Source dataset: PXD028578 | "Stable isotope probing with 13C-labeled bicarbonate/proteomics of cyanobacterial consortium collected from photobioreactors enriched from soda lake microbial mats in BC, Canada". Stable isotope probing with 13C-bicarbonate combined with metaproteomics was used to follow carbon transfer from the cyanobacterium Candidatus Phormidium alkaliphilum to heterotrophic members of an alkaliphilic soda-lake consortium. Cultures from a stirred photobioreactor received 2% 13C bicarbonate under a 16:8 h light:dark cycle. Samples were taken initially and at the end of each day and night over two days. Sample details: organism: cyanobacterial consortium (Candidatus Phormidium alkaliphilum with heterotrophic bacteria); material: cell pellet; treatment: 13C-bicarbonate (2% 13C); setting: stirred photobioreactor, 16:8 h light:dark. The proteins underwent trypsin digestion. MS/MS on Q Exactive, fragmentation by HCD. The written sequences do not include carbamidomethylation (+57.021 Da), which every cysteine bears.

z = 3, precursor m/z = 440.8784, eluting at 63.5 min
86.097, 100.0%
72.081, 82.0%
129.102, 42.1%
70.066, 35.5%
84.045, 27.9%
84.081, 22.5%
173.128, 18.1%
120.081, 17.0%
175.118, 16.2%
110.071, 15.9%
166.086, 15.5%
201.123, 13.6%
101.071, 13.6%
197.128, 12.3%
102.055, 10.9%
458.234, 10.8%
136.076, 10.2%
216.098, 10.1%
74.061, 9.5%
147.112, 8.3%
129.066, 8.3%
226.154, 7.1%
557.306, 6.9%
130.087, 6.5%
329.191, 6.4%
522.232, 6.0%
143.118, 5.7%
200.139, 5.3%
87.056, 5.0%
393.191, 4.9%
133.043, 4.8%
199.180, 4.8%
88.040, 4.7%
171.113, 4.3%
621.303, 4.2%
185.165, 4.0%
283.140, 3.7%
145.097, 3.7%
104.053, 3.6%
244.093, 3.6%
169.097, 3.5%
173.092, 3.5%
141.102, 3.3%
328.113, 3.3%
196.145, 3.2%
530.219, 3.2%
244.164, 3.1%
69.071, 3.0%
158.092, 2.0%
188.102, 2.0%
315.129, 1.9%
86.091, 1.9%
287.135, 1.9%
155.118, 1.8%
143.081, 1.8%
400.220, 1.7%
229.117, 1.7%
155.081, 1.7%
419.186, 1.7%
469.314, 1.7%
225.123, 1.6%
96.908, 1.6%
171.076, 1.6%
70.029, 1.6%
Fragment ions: [(72.08, "immonium V"), (74.06, "immonium T"), (84.05, "immonium E-H2O"), (87.06, "a1"), (88.04, "immonium D"), (101.07, "immonium Q"), (102.06, "immonium E"), (104.05, "immonium M"), (158.09, "y1-NH3"), (175.12, "y1"), (188.10, "a2"), (216.10, "b2"), (287.14, "b3"), (315.13, "int. ADQ"), (329.19, "y3-CH4SO"), (393.19, "y3"), (458.23, "y4-CH4SO"), (522.23, "y4"), (530.22, "b5"), (557.31, "y5-CH4SO"), (621.30, "y5")]
ID: NTADQVAVEAM[Oxidation]R
Confidence: almost certain
Modifications: oxidation on M11; Precursor mass error: -0.4 ppm; Matched intensity: 36%; Bond coverage: 7 of 11; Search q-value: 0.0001; Order taken from the database: N1-T2, D4-Q5, V6-A7, A10-M11